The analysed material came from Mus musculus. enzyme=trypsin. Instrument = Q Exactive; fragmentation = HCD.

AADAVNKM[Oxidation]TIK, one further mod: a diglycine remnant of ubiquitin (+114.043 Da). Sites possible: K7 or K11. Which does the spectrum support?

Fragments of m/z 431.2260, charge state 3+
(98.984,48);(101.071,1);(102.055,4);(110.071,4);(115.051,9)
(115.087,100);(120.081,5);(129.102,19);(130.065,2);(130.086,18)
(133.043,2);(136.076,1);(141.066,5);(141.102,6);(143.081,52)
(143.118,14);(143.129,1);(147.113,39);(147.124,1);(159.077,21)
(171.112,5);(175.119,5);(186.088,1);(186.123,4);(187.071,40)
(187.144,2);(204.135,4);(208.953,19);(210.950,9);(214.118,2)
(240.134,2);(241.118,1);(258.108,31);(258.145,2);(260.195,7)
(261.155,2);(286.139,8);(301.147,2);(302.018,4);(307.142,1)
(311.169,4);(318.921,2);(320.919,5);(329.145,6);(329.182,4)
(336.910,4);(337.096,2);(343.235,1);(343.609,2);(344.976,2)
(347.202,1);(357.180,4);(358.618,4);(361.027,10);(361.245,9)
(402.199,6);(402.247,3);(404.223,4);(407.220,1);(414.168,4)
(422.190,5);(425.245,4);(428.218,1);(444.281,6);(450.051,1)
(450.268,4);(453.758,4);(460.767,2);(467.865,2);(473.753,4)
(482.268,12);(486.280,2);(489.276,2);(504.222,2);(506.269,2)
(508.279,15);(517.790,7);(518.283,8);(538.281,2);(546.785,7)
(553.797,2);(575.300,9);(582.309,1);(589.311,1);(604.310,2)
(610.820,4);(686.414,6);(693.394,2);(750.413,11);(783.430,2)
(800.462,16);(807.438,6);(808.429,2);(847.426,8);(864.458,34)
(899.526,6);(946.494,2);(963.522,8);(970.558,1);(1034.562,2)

With the modification at K7, the peptide reads AADAVNK[GG]M[Oxidation]TIK. Evidence: y_1 at 147.113, y_3 at 361.245 and y_4 at 508.279. Fits K7. Does not fit K11.

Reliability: 0.99
Explained peaks:
147.113 → y_1
260.195 → y_2
361.245 → y_3
508.279 → y_4
750.413 → y_5
864.458 → y_6
963.522 → y_7
482.268 → y_7++
1034.562 → y_8
517.790 → y_8++
575.300 → y_9++
610.820 → y_10++
143.081 → b_2
258.108 → b_3
329.145 → b_4
428.218 → b_5
129.102 → y_1-H2O
130.086 → y_1-NH3
343.235 → y_3-H2O
444.281 → y_4-CH4SO
686.414 → y_5-CH4SO
800.462 → y_6-CH4SO
847.426 → y_6-NH3
899.526 → y_7-CH4SO
946.494 → y_7-NH3
450.268 → y_7-CH4SO++
473.753 → y_7-NH3++
115.087 → a_2
143.118 → int(AV-CO)
159.077 → int(AD-CO)
171.112 → int(AV)
186.123 → int(VN-CO)
187.071 → int(AD)
214.118 → int(VN)
286.139 → int(DAV)
357.180 → int(ADAV)
504.222 → int(NK[GG]M[Oxidation])
604.310 → int(K[GG]M[Oxidation]TI)